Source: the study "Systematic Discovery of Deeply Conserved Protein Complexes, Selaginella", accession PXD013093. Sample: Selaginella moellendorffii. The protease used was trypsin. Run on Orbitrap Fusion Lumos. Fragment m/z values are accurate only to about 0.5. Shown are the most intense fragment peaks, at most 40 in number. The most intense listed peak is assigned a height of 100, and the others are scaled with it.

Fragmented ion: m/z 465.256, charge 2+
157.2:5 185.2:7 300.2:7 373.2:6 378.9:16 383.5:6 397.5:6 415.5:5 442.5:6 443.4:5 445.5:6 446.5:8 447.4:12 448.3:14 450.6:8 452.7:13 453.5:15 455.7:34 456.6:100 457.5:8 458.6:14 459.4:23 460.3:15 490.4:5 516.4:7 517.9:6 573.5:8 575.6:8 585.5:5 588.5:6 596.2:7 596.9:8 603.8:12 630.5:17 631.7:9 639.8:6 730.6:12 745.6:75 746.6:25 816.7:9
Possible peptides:
1) LADGLDVAR (0.99)
Explained intensity: 48%; Precursor neutral mass: 928.497 Da; Stretches of unproven order: V7-R9
Fragment annotation: 185.2 b2; 300.2 b3; 456.6 p-18^2; 460.3 y4; 573.5 y5; 585.5 b6; 630.5 y6; 745.6 y7; 746.6 y7 isotope; 816.7 y8